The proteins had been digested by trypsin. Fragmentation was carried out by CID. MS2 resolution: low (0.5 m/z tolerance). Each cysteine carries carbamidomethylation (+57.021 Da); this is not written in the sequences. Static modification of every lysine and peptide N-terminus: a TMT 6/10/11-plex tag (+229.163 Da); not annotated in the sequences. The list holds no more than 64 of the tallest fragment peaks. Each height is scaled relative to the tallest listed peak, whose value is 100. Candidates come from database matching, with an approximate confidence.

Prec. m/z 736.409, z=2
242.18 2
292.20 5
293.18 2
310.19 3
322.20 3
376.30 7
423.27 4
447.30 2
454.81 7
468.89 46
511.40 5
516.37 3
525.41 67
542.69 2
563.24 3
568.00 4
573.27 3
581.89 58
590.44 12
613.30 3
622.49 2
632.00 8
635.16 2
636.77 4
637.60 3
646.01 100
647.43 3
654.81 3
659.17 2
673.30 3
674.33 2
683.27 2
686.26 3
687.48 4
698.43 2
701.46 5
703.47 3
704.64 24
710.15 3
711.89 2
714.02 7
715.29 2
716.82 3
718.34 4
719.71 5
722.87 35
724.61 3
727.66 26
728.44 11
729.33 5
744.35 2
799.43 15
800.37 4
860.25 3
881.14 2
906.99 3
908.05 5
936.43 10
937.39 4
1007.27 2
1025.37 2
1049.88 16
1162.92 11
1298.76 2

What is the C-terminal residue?
Y, that is, tyrosine.

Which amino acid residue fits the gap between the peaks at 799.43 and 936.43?
With a residue mass of 137.06, histidine (H) matches the gap of 137.00.

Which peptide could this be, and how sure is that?
VAVNDAHLLQY - confident, 99%

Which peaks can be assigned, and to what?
{"310.19": "y2", "423.27": "y3", "673.30": "y5", "744.35": "y6", "613.30": "b4", "799.43": "b6", "936.43": "b7", "468.89": "b7++", "1049.88": "b8", "525.41": "b8++", "1162.92": "b9", "581.89": "b9++", "646.01": "b10++", "292.20": "y2-H2O", "727.66": "prec-H2O++", "800.37": "b6 isotope", "937.39": "b7 isotope"}

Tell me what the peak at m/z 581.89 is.
The ion b9++ gives the peak at m/z 581.89; it corresponds to the first 9 residues (VAVNDAHLL), charge 2+.

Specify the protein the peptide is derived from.
Galectin-3 (LGALS3, P17931), residues 211 to 221.